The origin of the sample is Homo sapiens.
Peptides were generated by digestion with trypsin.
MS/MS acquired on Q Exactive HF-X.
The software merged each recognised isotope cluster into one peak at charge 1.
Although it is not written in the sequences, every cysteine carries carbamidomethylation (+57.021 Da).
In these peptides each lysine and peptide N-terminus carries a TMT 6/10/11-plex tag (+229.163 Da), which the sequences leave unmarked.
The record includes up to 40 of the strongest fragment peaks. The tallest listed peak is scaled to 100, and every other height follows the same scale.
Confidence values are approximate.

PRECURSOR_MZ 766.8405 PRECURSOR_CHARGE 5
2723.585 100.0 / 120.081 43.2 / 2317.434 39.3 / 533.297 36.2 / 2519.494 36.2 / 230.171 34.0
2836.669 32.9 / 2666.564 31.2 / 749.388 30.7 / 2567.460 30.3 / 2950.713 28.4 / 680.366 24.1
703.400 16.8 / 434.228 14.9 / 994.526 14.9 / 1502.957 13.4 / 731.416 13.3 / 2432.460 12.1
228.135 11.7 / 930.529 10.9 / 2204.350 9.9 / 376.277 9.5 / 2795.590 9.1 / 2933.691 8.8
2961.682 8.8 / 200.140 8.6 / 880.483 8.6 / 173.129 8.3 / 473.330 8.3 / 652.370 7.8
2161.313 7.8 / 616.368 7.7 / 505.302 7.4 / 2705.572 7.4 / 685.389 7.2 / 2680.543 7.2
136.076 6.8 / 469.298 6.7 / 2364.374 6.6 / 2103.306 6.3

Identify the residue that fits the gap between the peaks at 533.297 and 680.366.
The gap amounts to 147.069; the matching residue is phenylalanine (F) at residue mass 147.068.

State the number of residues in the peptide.
24 amino acid residues.

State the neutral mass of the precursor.
It is 3829.166 Da, since (m/z − 1.00728) × 5 gives that value.

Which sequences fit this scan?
{"GM[+15.9949]VFSINLGFSDLTNKEGKKPEEK": "99%"}

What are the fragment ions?
376.28 y1; 731.42 y4; 1502.96 y7; 2103.31 y10; 2204.35 y11; 2317.43 y12; 2432.46 y13; 2519.49 y14; 2666.56 y15; 2723.59 y16; 2836.67 y17; 2950.71 y18; 434.23 b2; 533.30 b3; 680.37 b4; 880.48 b6; 994.53 b7; 2705.57 y16-H2O; 2933.69 y18-NH3; 469.30 b3-CH4SO; 616.37 b4-CH4SO; 703.40 b5-CH4SO; 749.39 b5-H2O; 930.53 b7-CH4SO; 505.30 a3; 652.37 a4; 200.14 internal IN-CO; 228.14 internal IN; 120.08 imm. F; 230.17 tag ion